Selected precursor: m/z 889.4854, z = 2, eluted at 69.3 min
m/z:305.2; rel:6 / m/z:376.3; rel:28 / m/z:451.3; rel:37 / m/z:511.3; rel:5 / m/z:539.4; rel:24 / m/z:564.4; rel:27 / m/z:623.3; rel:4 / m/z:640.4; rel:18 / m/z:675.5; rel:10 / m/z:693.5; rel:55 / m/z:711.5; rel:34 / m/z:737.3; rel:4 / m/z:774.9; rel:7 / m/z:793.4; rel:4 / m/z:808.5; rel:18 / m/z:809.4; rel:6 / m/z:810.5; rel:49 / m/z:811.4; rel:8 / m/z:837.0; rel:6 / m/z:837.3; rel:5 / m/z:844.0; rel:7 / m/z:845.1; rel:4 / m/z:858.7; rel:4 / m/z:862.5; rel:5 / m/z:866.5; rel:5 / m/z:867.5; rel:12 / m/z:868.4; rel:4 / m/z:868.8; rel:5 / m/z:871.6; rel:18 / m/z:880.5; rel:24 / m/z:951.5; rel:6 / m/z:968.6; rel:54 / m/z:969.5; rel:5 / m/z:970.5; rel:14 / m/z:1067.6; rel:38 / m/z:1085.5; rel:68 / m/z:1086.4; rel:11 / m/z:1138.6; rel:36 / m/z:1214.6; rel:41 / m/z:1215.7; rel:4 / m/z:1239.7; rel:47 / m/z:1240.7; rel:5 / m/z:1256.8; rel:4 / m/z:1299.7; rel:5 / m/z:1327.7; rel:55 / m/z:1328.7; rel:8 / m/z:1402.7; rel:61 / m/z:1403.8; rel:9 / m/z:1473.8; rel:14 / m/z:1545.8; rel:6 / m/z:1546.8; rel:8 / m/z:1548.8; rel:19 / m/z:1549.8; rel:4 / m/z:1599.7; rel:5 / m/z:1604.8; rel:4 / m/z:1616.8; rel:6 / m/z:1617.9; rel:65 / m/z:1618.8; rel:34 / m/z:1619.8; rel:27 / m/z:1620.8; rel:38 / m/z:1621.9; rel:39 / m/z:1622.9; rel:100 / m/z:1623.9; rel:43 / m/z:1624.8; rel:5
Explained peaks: 1085.5 (b7), 1402.7 (y9), 693.5 (y3), 1327.7 (b9), 968.6 (y5), 810.5 (b5), 1239.7 (y8), 1214.6 (b8), 1067.6 (y6), 451.3 (y1), 1138.6 (y7), 711.5 (b4), 376.3 (b1), 564.4 (y2), 539.4 (b2), 880.5 (parent-H2O²⁺), 640.4 (b3), 808.5 (y4), 970.5 (b6), 1086.4 (b7 13C), 675.5 (y3-H2O), 1403.8 (y9 13C), 811.4 (b5 13C), 1328.7 (b9 13C), 809.4 (y4 13C), 951.5 (y5-NH3), 969.5 (y5 13C), 1299.7 (a9), 511.3 (a2), 1240.7 (y8 13C), 1215.7 (b8 13C)
Suggested sequence: [TMTpro]-AYTAVC[Carbamidomethyl]DELK[TMTpro] [confident, 99%]
PTMs: a TMTpro tag on the N-terminus, carbamidomethylation on C6 and a TMTpro tag on K10
Monoisotopic mass: 1776.9577 Da
Error: -0.8 ppm
Bonds covered: 9 of 9
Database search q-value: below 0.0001
Protein: Uncharacterized protein (KY5_6407c, A0A291QJ05)
Precursor neutral mass: 1776.956 Da

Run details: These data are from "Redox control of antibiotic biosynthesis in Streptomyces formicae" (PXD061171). The sample was obtained from Streptomyces formicae. The sample: material: whole-cell biomass; medium: SFM agar; time: 5 days growth. Digested with trypsin. The instrument was Orbitrap Eclipse, and the fragmentation method was CID. Fragment tolerance: 0.5 m/z.